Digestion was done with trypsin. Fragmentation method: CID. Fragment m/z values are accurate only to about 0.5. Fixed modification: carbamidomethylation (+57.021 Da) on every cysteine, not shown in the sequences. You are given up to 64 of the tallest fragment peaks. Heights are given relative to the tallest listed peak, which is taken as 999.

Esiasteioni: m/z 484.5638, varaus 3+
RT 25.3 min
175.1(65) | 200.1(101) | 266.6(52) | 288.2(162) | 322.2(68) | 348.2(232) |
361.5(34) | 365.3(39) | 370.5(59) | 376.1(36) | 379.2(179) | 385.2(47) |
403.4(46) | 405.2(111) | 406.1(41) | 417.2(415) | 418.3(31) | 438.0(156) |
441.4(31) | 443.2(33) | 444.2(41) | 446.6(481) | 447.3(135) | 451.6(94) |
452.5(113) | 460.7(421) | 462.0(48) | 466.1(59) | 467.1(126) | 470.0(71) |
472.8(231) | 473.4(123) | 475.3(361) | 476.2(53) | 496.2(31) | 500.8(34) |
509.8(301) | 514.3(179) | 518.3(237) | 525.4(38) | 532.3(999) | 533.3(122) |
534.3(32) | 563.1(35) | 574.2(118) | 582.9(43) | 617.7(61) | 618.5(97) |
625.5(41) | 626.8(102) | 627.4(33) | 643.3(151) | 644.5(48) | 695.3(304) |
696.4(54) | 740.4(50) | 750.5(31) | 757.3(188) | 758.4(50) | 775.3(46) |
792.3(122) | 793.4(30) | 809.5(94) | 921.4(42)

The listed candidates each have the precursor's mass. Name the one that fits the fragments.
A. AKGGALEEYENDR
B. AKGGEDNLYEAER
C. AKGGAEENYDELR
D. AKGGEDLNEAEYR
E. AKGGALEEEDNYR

AKGGAEENYDELR, choice C.

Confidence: confident
Ions assigned: 532.3 (y4), 460.7 (b9++), 417.2 (y3), 695.3 (y5), 518.3 (b10++), 348.2 (y5++), 757.3 (b8), 379.2 (b8++), 514.3 (b6), 288.2 (y2), 643.3 (b7), 792.3 (y6-NH3), 533.3 (y4 iso1), 574.2 (b11-NH3++ or b11-H2O++), 405.2 (y6++), 626.8 (y11++), 200.1 (b2), 451.6 (b9-H2O++), 809.5 (y6), 322.2 (b7++), 175.1 (y1), 696.4 (y5 iso1), 266.6 (y4++), 758.4 (b8 iso1), 644.5 (b7 iso1), 385.2 (b5), 582.9 (b11++), 921.4 (y7-NH3), 496.2 (b6-H2O), 418.3 (y3 iso1), 793.4 (y6-NH3 iso1)